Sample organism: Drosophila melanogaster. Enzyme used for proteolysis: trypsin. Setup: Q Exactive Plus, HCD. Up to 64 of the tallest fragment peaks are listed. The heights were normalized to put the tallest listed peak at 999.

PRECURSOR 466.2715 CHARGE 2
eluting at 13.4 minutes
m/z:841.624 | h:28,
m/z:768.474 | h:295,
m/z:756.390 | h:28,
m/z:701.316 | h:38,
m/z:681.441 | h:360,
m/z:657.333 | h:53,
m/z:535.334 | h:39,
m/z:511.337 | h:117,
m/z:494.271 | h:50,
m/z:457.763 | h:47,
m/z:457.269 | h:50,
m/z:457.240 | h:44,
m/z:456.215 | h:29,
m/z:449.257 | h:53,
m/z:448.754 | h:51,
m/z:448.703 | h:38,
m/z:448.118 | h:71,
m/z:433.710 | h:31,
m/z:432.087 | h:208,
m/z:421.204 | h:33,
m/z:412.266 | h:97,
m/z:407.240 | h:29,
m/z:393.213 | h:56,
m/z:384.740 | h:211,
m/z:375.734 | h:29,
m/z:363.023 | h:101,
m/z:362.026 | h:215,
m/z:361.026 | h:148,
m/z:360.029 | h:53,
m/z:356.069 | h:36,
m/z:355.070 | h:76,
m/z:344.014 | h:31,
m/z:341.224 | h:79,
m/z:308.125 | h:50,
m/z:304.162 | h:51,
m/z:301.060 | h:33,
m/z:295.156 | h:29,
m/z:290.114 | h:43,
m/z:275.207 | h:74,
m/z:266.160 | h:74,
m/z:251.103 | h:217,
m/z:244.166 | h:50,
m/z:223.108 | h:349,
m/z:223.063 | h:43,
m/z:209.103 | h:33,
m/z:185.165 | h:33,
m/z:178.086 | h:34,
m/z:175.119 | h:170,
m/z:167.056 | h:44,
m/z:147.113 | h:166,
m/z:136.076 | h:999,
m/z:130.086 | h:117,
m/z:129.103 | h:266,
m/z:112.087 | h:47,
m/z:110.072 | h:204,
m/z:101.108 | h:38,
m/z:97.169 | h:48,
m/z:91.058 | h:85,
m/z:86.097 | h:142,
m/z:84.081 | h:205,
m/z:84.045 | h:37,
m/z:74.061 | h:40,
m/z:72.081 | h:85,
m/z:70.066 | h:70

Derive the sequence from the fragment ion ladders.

A precursor at m/z 466.2715 with charge 2+ means a neutral mass of 930.528 Da.

y series, C-terminal residue first, counted from water plus a proton (19.018):
y1 147.113: +128.095 = K
y2 275.207: +128.094 = K
y3 412.266: +137.059 = H
y4 511.337: +99.071 = V
y6 681.441: +170.104 = maybe A + V, or G + L/I; order not shown
y7 768.474: +87.033 = S
Between the last y ion and the whole peptide (MH+): 163.06 = Y

b ions read from the N-terminal end; the starting point is a proton (1.007):
b2 251.103: +250.096 = maybe S + Y; order not shown
b3 308.125: +57.022 = G
b4 421.204: +113.079 = L/I
b6 657.333: +236.129 = maybe H + V; order not shown
From the end of the b ladder to the whole peptide (MH+, less water): 256.19 = maybe K + K

Peptide: YSGIVHKK | calculated mass: 930.529 Da. Caveat: nothing in these steps tells L from I.

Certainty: 0.99
Matched peaks: {"147.113": "y1", "275.207": "y2", "412.266": "y3", "511.337": "y4", "681.441": "y6", "341.224": "y6++", "768.474": "y7", "384.740": "y7++", "251.103": "b2", "308.125": "b3", "421.204": "b4", "657.333": "b6", "129.103": "y1-H2O", "130.086": "y1-NH3", "375.734": "y7-H2O++", "290.114": "b3-H2O", "223.108": "a2", "393.213": "a4", "457.269": "prec-H2O++", "457.763": "prec-NH3++", "266.160": "int HK", "407.240": "int GIVH", "72.081": "Imm-V", "84.081": "Imm-K-NH3", "86.097": "Imm-L/I", "101.108": "Imm-K", "110.072": "Imm-H", "136.076": "Imm-Y"}